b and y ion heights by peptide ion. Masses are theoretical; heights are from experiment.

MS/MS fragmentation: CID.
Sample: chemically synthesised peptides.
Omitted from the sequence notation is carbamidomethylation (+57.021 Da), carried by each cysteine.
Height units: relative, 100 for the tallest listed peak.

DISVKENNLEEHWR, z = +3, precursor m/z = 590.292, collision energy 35
175.119|1 y1
229.118|10 b2
249.632|4 y3²⁺
314.154|2 y4²⁺
316.150|3 b3
361.198|16 y2
378.675|3 y5²⁺
435.217|6 y6²⁺
450.725|4 b8²⁺
492.238|2 y7²⁺
498.257|18 y3
507.267|3 b9²⁺
549.260|7 y8²⁺
571.788|2 b10²⁺
613.781|6 y9²⁺
627.300|30 y4
672.356|8 b6
677.829|47 y10²⁺
704.839|10 b12²⁺
727.363|23 y11²⁺
756.342|46 y5
770.879|100 y12²⁺
786.399|3 b7
797.878|4 b13²⁺
827.421|1 y13²⁺
869.426|6 y6
900.442|18 b8
1013.526|2 b9
1097.512|1 y8
1142.569|1 b10
1226.555|1 y9
1271.611|1 b11

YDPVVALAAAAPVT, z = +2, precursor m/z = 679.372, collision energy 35
316.187|30 y3
376.150|1 b3
387.224|35 y4
458.261|11 y5
475.219|8 b4
529.298|68 y6
574.287|30 b5
600.335|73 y7
645.324|39 b6
713.419|40 y8
758.408|89 b7
784.456|34 y9
829.445|100 b8
883.525|13 y10
900.483|28 b9
971.520|64 b10
1042.557|30 b11
1238.678|5 b13

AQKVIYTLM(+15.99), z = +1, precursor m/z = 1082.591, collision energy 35
380.185|2 y3
427.266|8 b4
540.350|25 b5
543.248|8 y4
656.332|10 y5
703.414|45 b6
755.401|3 y6
804.461|33 b7
883.496|10 y7
917.545|100 b8